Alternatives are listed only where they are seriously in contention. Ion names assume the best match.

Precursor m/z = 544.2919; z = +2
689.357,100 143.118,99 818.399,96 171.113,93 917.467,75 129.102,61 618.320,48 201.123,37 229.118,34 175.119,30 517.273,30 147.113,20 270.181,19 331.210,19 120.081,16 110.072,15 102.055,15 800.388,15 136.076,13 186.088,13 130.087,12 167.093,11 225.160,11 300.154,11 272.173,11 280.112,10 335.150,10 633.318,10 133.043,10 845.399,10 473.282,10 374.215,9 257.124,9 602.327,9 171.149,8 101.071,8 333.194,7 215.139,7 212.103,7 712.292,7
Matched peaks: 175.119: y1, 331.210: y3, 517.273: y5, 618.320: y6, 689.357: y7, 818.399: y8, 917.467: y9, 171.113: b2, 270.181: b3, 800.388: y8-H2O, 143.118: a2, 201.123: int. VE-CO, 229.118: int. VE, 300.154: int. VEA, 102.055: imm E
Plausible peptides:
* AVVEATGEGVR	99%
Modified residues: none
Molecular formula: C45H78N14O17
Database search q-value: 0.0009
Residues the ladder does not order: A1-V2, G7-E8, G9-V10

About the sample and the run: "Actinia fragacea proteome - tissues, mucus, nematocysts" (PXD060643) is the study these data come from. Taxonomy: Actinia fragacea. Digest: trypsin. The measurements used Q Exactive HF as the mass spectrometer and HCD for fragmentation.